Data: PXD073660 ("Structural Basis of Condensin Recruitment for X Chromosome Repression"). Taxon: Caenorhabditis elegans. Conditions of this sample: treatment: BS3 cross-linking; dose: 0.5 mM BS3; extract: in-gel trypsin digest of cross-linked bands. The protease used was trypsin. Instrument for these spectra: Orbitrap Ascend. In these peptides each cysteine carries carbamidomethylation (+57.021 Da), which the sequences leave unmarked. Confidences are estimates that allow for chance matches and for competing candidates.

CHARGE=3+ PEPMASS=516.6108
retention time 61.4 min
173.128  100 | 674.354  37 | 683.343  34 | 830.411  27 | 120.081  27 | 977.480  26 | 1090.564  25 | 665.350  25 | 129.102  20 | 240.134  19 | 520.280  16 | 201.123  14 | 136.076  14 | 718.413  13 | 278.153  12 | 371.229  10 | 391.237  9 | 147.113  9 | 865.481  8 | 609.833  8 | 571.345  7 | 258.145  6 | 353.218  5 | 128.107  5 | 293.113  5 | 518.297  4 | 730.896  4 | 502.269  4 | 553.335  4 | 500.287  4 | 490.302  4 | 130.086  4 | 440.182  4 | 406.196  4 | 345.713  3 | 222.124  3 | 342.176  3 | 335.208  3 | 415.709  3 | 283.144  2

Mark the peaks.
imm F	120.081
y(1)-H2O	129.102
y(1)-NH3	130.086
imm Y	136.076
y(1)	147.113
a(2)	173.128
b(2)	201.123
int. EK-H2O	240.134
int. EK	258.145
y(2)	278.153
int. YE	293.113
y(5)++	342.176
int. IEK-H2O	353.218
int. IEK	371.229
y(3)	391.237
int. YEI	406.196
y(6)++	415.709
int. FYE	440.182
y(4)-H2O	502.269
int. EKLF	518.297
y(4)	520.280
b(5)-H2O	553.335
b(5)	571.345
y(9)++	609.833
y(10)-H2O++	665.350
y(10)++	674.354
y(5)	683.343
b(6)	718.413
y(11)++	730.896
y(6)	830.411
b(7)	865.481
y(7)	977.480
y(8)	1090.564

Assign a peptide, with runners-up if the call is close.
SIEKLFFYEIMK
Probability correct: 0.99
Other contenders: none in contention

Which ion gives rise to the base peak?
m/z 173.128 = a(2); the first 2 residues (SI), charge 1+, minus CO.

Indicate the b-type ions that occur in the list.
b2, b5, b6 and b7.